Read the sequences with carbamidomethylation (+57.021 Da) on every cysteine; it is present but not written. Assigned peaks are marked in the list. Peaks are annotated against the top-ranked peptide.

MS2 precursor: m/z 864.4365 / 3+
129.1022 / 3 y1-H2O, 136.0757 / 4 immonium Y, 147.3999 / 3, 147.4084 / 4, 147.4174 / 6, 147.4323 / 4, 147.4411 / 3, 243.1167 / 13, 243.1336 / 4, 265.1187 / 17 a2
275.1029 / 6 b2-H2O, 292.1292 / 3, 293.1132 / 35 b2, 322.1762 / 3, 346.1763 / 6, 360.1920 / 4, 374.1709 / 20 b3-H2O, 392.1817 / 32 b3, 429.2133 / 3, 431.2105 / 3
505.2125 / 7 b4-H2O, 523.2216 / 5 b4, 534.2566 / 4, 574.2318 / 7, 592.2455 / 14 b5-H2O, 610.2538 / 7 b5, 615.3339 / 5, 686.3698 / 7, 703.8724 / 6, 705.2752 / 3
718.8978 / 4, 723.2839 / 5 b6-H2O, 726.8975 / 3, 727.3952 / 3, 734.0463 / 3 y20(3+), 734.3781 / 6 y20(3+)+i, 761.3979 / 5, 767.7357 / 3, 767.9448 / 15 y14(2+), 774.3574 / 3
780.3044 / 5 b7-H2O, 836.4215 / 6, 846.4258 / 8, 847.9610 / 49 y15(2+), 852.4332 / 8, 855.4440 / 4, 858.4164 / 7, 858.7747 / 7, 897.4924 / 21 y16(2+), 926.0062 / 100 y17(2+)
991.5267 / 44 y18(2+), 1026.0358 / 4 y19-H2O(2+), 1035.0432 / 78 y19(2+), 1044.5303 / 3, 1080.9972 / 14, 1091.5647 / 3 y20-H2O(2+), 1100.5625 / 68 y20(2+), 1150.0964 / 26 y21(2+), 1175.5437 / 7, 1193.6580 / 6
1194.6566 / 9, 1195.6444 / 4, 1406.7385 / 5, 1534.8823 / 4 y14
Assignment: EYVMSMGVCPVSSSALKYLLTQK, 0.90
Modified residues: only the fixed ones
Monoisotopic mass: 2590.2845 Da
Precursor mass error: +1.2 ppm
Share of listed intensity explained: 74%
Bond coverage: 8 of 22
Precursor neutral mass: 2590.288 Da
Order taken from the database: E1-Y2, P10-K23

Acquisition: Ion dissociation was performed by HCD. Source: synthetic peptides.